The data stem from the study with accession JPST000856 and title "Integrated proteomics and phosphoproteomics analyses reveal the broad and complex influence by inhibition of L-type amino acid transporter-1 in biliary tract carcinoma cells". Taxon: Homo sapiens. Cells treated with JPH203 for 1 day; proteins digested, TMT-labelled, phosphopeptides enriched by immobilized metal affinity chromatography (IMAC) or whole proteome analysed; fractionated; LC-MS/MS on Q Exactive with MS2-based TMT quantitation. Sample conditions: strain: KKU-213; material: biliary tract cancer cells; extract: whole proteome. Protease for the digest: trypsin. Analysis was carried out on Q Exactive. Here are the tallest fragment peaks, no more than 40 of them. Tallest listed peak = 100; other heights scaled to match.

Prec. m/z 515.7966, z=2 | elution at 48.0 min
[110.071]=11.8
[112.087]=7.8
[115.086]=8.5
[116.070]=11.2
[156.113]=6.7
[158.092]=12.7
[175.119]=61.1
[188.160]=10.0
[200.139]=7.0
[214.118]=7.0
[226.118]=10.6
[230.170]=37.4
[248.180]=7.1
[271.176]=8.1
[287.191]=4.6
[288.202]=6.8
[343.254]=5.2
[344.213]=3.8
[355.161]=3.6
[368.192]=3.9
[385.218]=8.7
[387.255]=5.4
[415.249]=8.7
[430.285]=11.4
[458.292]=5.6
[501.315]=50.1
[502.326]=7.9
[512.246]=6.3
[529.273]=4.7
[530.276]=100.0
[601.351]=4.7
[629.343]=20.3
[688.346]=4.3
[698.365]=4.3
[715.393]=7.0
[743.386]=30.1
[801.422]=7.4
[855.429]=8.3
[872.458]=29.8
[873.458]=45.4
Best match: [TMT6plex]-GGADVNIR [99%]
Modified residues: a TMT 6/10/11-plex tag on the N-terminus; Chemical formula: C40[13C]4H76N13[15N]O14; Share of listed intensity explained: 63%; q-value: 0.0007; From protein: U1 small nuclear ribonucleoprotein 70 kDa (SNRNP70, P08621); Species: Homo sapiens; Measured neutral mass: 1029.579 Da
Interpreted peaks:
[110.071]=11.8 none
[112.087]=7.8 Imm-R-NH3
[115.086]=8.5 none
[116.070]=11.2 none
[156.113]=6.7 none
[158.092]=12.7 y1-NH3
[175.119]=61.1 y1
[188.160]=10.0 none
[200.139]=7.0 none
[214.118]=7.0 int(VN)
[226.118]=10.6 none
[230.170]=37.4 whole tag
[248.180]=7.1 none
[271.176]=8.1 y2-NH3
[287.191]=4.6 b1
[288.202]=6.8 y2
[343.254]=5.2 none
[344.213]=3.8 b2
[355.161]=3.6 none
[368.192]=3.9 none
[385.218]=8.7 y3-NH3
[387.255]=5.4 a3
[415.249]=8.7 b3
[430.285]=11.4 none
[458.292]=5.6 none
[501.315]=50.1 y4
[502.326]=7.9 none
[512.246]=6.3 none
[529.273]=4.7 none
[530.276]=100.0 b4
[601.351]=4.7 a5
[629.343]=20.3 b5
[688.346]=4.3 none
[698.365]=4.3 none
[715.393]=7.0 a6
[743.386]=30.1 b6
[801.422]=7.4 none
[855.429]=8.3 none
[872.458]=29.8 none
[873.458]=45.4 none